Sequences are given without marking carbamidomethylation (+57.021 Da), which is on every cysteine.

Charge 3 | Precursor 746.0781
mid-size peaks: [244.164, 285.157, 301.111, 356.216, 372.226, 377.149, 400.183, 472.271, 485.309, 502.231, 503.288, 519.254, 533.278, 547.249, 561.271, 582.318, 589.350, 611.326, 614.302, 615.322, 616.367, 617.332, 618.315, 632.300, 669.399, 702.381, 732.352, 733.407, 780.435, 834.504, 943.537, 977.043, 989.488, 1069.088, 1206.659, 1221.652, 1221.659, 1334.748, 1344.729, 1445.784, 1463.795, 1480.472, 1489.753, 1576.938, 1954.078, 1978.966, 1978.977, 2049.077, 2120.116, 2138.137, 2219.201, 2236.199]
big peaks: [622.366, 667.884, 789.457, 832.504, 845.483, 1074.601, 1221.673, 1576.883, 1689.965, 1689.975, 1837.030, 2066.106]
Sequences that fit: {"VANDFIIEIFNQPIHLQPK": 0.99}
Modified residues: none | Error: +3.3 ppm | Explained intensity: 63% | Backbone bonds with an ion: 15 of 18 | Precursor neutral mass: 2235.212 Da | Order taken from the database: N11-Q12, P13-I14, P18-K19
Assignments:
| m/z | ion |
|---|---|
| 244.164 | y2 |
| 372.226 | y3 |
| 485.309 | y4 |
| 622.366 | y5 |
| 832.504 | y7 |
| 1074.601 | y9 |
| 1221.673 | y10 |
| 1334.748 | y11 |
| 667.884 | y11(2+) |
| 1463.795 | y12 |
| 1576.883 | y13 |
| 1689.965 | y14 |
| 845.483 | y14(2+) |
| 1837.030 | y15 |
| 2066.106 | y17 |
| 1069.088 | y18(2+) |
| 285.157 | b3 |
| 400.183 | b4 |
| 547.249 | b5 |
| 943.537 | y8-NH3 |
| 472.271 | y8-NH3(2+) |
| 1445.784 | y12-H2O |
| 780.435 | y13-NH3(2+) |
| 2049.077 | y17-NH3 |
| 2120.116 | y18-NH3 |
| 519.254 | a5 |
| 2236.199 | parent |
| 301.111 | internal AND |
| 356.216 | internal IIE |
| 503.288 | internal FIIE |

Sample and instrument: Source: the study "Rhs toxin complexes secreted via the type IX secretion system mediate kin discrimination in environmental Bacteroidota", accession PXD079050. Sampled organism(s): Chryseobacterium nematophagum. Sample conditions: material: culture supernatant (secreted proteins); time: overnight culture; extract: TCA precipitation. Digestion was done with trypsin. MS instrument: timsTOF HT.